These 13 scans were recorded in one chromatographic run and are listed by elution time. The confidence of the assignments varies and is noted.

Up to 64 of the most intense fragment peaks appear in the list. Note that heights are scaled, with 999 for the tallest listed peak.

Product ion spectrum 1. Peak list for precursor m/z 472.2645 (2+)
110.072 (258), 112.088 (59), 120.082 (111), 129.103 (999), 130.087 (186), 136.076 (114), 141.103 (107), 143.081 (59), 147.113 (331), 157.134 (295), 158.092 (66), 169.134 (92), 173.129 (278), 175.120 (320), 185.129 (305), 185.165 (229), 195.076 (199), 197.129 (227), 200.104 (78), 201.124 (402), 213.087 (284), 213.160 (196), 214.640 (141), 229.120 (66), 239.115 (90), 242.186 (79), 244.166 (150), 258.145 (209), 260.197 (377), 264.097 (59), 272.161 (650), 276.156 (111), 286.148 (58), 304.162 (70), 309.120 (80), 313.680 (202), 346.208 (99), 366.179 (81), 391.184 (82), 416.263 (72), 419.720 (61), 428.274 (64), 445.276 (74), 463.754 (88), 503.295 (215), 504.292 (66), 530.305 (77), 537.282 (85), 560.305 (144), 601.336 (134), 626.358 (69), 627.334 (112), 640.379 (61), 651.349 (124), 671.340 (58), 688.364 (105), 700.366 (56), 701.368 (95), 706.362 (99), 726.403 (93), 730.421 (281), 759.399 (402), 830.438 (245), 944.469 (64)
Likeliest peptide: LAAQDVAQK
Confidence: near certain, 99%
Alternatives: none close
Chemical formula: C40H70N12O14 | Bonds covered: 7 of 8 | Termini: one end was not made by the enzyme
Fragment matches: 147.113 y1+, 346.208 y3+, 445.276 y4+, 560.305 y5+, 688.364 y6+, 759.399 y7+, 830.438 y8+, 185.129 b2+, 129.103 y1-H2O+, 130.087 y1-NH3+, 258.145 y2-NH3+, 671.340 y6-NH3+, 651.349 b7-H2O+, 157.134 a2+, 463.754 p-NH3++

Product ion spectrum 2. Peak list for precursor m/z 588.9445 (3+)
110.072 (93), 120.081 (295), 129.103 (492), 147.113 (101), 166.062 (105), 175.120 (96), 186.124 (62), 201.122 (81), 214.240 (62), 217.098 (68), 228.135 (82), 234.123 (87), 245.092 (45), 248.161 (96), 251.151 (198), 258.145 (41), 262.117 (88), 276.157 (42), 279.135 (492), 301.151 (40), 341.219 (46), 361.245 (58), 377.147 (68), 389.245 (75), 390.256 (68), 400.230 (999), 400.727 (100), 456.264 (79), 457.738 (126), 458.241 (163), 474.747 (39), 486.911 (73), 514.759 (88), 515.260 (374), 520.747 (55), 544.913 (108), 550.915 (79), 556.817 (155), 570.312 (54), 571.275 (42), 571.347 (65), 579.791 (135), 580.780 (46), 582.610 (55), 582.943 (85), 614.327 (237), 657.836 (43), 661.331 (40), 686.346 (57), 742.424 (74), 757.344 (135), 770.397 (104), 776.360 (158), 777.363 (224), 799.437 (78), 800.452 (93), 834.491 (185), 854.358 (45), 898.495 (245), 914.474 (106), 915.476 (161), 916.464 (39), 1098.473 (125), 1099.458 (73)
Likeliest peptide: IHTGEKPFTC(+57.02)TQC(+57.02)GK picked at isotope +1
Confidence: toss-up, 45%
Alternatives: LHTGEKPFTC(+57.02)TQC(+57.02)GK picked at isotope +1 (long shot, 20%)
I/L variants: identical fragment masses.
Fragment matches under the best match: 147.113 y1+, 854.358 y7+, 1098.473 y9+, 757.344 y13++, 550.915 y14+++, 251.151 b2+, 129.103 y1-H2O+, 186.124 y2-H2O+, 582.610 p-H2O+++, 582.943 p-NH3+++, 110.072 H immonium, 120.081 F immonium

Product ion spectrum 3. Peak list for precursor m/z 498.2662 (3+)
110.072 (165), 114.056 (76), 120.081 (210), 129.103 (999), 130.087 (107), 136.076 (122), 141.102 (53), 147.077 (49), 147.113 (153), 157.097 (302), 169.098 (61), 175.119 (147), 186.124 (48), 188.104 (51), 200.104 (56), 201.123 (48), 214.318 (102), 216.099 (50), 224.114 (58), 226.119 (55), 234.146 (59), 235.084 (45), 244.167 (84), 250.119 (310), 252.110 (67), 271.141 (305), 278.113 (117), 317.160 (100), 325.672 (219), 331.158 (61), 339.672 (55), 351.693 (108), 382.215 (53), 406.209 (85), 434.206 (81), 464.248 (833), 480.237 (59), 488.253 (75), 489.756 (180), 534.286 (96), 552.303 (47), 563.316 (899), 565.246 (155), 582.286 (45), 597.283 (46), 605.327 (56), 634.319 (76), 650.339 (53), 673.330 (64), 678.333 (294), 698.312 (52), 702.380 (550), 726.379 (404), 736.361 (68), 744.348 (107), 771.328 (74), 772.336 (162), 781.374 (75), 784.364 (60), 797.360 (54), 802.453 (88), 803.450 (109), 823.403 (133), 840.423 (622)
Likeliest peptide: GAH(+57.02)QNIIPASTGAAK
Confidence: long shot, 35%
Alternatives: none close
Fragment matches: 147.113 y1+, 534.286 y6+, 605.327 y7+, 702.380 y8+, 351.693 y8++, 565.246 b5+, 678.333 b6+, 339.672 b6++, 129.103 y1-H2O+, 130.087 y1-NH3+, 201.123 y2-NH3+, 331.158 b6-NH3++, 650.339 a6+, 110.072 H immonium

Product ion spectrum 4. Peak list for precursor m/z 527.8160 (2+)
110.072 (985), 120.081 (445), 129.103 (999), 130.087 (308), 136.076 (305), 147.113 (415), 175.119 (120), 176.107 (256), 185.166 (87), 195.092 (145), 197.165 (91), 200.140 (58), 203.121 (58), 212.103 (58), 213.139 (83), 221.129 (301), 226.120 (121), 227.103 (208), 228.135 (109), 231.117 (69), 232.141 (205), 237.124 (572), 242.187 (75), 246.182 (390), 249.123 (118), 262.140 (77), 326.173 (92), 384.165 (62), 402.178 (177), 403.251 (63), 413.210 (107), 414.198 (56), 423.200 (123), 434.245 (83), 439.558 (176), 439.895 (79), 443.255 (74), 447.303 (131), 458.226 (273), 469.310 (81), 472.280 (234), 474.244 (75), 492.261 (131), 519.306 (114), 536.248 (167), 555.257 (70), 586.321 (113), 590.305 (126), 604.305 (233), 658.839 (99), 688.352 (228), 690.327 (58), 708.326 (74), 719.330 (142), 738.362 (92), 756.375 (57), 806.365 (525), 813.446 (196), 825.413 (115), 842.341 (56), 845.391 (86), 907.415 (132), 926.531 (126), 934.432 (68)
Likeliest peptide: KINIKPQVD
Confidence: likely, 65%
Alternatives: none close
Fragment matches: 458.226 y4+, 586.321 y5+, 813.446 y7+, 926.531 y8+, 242.187 b2+, 469.310 b4+, 403.251 b7-NH3++, 519.306 p-NH3++

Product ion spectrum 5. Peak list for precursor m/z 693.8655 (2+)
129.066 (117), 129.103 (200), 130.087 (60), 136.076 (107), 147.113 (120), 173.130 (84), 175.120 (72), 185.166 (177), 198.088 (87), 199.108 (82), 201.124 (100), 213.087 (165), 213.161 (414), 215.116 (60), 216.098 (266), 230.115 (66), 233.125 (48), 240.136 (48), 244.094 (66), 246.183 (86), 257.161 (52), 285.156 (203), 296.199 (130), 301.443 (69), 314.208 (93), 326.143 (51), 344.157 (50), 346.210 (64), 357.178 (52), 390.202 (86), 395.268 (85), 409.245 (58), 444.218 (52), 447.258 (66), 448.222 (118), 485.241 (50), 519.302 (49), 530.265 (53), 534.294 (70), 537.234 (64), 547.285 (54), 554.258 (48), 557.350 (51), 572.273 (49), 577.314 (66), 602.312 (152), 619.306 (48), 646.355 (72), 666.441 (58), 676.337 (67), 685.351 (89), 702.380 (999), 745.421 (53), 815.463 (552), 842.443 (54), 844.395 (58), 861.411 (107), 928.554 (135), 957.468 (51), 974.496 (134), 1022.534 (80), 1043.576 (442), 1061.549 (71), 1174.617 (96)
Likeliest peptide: GASQN(+0.98)IIPASTGAAK
Confidence: near certain, 99%
Alternatives: none close
Chemical formula: C58H99N17O22 | Bonds covered: 10 of 14
Fragment matches: 147.113 y1+, 346.210 y4+, 447.258 y5+, 534.294 y6+, 702.380 y8+, 815.463 y9+, 928.554 y10+, 1043.576 y11+, 129.066 b2+, 216.098 b3+, 344.157 b4+, 572.273 b6+, 685.351 b7+, 129.103 y1-H2O+, 130.087 y1-NH3+, 201.124 y2-NH3+, 577.314 y12-H2O++, 198.088 b3-H2O+, 326.143 b4-H2O+, 554.258 b6-H2O+, 230.115 internal TGA, 244.094 internal QN(+0.98), 357.178 internal QN(+0.98)I, 395.268 internal IIPA

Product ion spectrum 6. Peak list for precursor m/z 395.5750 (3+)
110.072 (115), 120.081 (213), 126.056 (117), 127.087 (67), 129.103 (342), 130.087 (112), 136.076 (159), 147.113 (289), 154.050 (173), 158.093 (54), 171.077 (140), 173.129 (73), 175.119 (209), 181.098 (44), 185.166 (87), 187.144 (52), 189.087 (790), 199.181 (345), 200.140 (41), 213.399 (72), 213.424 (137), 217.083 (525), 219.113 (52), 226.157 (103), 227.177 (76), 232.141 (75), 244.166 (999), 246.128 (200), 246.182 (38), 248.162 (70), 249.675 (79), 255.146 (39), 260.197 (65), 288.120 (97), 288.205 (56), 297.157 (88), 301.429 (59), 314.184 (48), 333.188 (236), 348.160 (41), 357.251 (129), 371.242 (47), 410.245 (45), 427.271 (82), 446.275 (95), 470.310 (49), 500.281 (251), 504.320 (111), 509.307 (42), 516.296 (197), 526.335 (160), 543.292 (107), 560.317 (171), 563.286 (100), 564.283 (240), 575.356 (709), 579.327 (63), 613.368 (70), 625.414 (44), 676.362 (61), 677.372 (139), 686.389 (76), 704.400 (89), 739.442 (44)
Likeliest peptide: AGK(+57.02)IVVNLTGR
Confidence: long shot, 35%
Alternatives: (+57.02)-AGKIVVNLTGR (long shot, 35%)
Same sequence; the site is what is uncertain.
Fragment matches under the best match: 175.119 y1+, 232.141 y2+, 333.188 y3+, 446.275 y4+, 560.317 y5+, 314.184 b3+, 427.271 b4+, 526.335 b5+, 625.414 b6+, 739.442 b7+, 158.093 y1-NH3+, 543.292 y5-NH3+, 297.157 b3-NH3+, 410.245 b4-NH3+, 509.307 b5-NH3+

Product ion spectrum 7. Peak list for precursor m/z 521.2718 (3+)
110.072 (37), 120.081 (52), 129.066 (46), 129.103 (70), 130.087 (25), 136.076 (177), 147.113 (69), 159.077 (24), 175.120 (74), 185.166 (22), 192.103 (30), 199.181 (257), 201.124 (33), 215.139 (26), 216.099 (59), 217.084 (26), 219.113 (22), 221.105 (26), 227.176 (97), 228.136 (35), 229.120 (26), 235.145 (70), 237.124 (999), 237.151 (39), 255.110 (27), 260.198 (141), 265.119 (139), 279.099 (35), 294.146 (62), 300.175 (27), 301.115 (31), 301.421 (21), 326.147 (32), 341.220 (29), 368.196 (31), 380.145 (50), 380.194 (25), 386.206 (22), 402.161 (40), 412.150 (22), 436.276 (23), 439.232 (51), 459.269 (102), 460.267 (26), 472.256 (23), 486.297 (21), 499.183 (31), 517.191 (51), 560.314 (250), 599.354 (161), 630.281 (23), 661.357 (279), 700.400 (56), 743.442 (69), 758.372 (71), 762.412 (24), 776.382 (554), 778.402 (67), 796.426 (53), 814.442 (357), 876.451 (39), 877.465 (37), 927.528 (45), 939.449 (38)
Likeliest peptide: AGGGTIVENTTTGINR picked at isotope +1
Confidence: very likely, 90%
Alternatives: none close
Chemical formula: C63H109N21O25 | Bonds covered: 7 of 15
Fragment matches: 175.120 y1+, 459.269 y4+, 560.314 y5+, 661.357 y6+, 762.412 y7+, 876.451 y8+, 129.066 b2+, 326.147 b5-H2O+, 439.232 b6-H2O+

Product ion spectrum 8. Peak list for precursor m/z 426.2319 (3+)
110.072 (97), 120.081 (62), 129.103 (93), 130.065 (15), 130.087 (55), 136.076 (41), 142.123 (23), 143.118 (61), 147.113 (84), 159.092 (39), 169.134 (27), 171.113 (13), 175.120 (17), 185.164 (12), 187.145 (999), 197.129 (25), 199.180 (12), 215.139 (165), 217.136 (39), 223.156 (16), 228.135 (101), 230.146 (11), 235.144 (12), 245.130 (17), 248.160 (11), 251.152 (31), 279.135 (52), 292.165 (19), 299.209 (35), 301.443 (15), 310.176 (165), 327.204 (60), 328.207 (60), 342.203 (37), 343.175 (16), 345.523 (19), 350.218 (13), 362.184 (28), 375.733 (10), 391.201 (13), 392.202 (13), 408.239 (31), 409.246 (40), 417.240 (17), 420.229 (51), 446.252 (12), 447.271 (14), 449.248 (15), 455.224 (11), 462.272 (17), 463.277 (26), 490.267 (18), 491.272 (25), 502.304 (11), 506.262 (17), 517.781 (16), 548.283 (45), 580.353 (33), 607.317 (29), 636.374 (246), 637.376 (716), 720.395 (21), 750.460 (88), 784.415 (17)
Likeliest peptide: ELHLVHWNTK
Confidence: very likely, 95%
Alternatives: none close
Chemical formula: C59H89N17O15 | Bonds covered: 7 of 9 | Termini: one end was not made by the enzyme
Fragment matches: 147.113 y1+, 248.160 y2+, 548.283 y4+, 343.175 y5++, 784.415 y6+, 449.248 y7++, 517.781 y8++, 345.523 y8+++, 129.103 y1-H2O+, 130.087 y1-NH3+, 362.184 b3-H2O+, 506.262 b8-H2O++, 215.139 a2+, 420.229 p-H2O+++, 110.072 H immonium, 159.092 W immonium

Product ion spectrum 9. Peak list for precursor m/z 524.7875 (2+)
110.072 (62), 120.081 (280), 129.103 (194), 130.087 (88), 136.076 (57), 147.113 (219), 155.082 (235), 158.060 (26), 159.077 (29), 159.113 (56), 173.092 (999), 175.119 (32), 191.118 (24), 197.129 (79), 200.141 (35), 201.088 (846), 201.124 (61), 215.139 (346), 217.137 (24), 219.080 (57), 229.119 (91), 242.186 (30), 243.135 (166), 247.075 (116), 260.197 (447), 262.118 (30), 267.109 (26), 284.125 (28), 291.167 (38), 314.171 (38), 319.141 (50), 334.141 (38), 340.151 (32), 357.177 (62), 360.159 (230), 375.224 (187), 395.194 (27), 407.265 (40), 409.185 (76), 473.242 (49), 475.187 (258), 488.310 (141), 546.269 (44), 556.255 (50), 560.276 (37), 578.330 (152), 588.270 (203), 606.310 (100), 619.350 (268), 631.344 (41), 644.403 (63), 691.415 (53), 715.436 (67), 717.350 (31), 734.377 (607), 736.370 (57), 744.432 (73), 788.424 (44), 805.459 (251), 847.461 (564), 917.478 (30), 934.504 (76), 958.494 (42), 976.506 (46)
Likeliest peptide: ADFAIEALAK
Confidence: toss-up, 45%
Alternatives: none close
Fragment matches: 147.113 y1+, 644.403 y6+, 715.436 y7+, 334.141 b3+, 129.103 y1-H2O+, 130.087 y1-NH3+, 200.141 y2-H2O+, 201.124 y2-NH3+, 159.077 a2+, 120.081 F immonium

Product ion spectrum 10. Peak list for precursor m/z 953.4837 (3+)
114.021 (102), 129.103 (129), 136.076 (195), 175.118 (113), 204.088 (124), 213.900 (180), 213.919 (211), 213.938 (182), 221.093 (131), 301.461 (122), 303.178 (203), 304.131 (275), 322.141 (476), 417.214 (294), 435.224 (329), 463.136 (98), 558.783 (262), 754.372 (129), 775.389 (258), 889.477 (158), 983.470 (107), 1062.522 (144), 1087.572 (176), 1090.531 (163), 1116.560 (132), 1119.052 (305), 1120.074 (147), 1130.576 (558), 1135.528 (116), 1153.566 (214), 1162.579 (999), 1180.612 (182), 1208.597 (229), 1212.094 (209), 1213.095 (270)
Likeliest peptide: GYTLVSGGTDNHLVLVDLRPQGM(+15.99)DGAR picked at isotope +1
Confidence: likely, 80%
Alternatives: GYTLVSGGTDNHLVLVDLRP(+15.99)QGMDGAR picked at isotope +1 (long shot, 10%)
Same sequence; the site is what is uncertain.
Fragment matches under the best match: 175.118 y1+, 303.178 y3+, 1116.560 y10+, 558.783 y10++, 1119.052 y21++, 1162.579 y22++, 1212.094 y23++, 221.093 b2+, 322.141 b3+, 435.224 b4+, 1130.576 y22-CH4SO++, 1153.566 y22-H2O++, 304.131 b3-H2O+, 417.214 b4-H2O+, 136.076 Y immonium

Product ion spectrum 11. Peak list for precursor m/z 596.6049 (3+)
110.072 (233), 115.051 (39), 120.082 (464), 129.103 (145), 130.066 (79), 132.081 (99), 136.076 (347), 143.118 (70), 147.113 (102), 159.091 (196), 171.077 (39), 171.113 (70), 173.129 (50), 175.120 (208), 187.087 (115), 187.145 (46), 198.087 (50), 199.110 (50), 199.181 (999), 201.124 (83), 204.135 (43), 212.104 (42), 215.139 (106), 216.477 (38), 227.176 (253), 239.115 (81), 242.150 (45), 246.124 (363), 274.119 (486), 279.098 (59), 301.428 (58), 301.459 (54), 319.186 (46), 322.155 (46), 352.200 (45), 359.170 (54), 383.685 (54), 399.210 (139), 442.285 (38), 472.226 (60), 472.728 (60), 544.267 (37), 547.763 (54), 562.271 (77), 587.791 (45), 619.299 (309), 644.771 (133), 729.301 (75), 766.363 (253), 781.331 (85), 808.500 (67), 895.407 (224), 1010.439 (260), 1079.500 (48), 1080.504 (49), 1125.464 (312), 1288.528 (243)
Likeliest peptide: LISWYDN(+0.98)EFGYSHR
Confidence: near certain, 99%
Alternatives: none close
Chemical formula: C83H110N20O25 | Bonds covered: 10 of 13
Fragment matches: 175.120 y1+, 399.210 y3+, 562.271 y4+, 619.299 y5+, 766.363 y6+, 383.685 y6++, 895.407 y7+, 1010.439 y8+, 1125.464 y9+, 1288.528 y10+, 644.771 y10++, 781.331 y12++, 227.176 b2+, 544.267 y4-H2O+, 729.301 y11-NH3++, 199.181 a2+, 173.129 internal IS-CO, 201.124 internal IS, 246.124 internal SW-CO, 274.119 internal SW, 279.098 internal YD, 110.072 H immonium, 120.082 F immonium, 136.076 Y immonium, 159.091 W immonium

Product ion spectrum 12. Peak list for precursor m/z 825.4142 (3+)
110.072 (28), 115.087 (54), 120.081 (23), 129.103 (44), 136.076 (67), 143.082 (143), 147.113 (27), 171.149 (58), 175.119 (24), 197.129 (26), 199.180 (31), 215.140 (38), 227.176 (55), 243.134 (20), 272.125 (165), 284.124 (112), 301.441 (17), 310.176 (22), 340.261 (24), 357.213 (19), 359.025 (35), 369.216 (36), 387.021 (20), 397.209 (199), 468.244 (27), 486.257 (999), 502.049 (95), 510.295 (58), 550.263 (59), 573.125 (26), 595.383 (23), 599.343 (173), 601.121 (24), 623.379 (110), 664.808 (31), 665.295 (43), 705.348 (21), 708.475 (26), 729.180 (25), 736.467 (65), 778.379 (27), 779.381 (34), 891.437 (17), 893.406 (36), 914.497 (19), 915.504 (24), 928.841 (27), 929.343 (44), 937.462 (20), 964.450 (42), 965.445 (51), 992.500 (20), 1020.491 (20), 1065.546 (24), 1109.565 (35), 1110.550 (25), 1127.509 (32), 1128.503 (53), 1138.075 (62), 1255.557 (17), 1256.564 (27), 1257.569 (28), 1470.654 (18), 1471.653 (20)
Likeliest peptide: not identified

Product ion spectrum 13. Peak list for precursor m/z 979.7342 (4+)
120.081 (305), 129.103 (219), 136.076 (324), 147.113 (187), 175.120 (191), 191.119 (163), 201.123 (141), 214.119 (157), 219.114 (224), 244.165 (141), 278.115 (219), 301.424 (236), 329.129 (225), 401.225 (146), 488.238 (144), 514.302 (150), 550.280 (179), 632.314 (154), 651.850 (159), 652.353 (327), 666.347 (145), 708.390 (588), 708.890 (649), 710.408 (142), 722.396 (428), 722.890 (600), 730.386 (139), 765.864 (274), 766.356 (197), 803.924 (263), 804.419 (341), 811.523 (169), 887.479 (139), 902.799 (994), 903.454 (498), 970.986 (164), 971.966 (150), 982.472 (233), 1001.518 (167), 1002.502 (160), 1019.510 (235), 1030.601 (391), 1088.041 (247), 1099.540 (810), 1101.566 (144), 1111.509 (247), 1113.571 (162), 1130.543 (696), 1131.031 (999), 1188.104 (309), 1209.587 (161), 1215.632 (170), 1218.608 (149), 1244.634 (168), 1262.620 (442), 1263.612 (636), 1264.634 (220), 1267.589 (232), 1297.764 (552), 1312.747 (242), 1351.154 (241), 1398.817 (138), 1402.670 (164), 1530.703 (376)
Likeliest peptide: LETAVTIGDTITPAC(+57.02)LPEAGYVLPHNAPC(+57.02)YVTGW(+15.99)GR
Confidence: long shot, 25%
Alternatives: LETAVTIGDTITPAC(+57.02)LPEAGYVLPHNAP(+15.99)C(+57.02)YVTGWGR (long shot, 10%)
Same sequence; the site is what is uncertain.
Fragment matches under the best match: 175.120 y1+, 1111.509 y9+, 1530.703 y13+, 765.864 y13++, 1130.543 y20++, 1351.154 y24++, 1001.518 b10+, 1215.632 b12+, 710.408 b7-H2O+, 136.076 Y immonium

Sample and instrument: Sample source (organism): Danio rerio. The enzyme used for digestion was trypsin. Fragmentation was carried out by HCD, with Q Exactive HF as the instrument.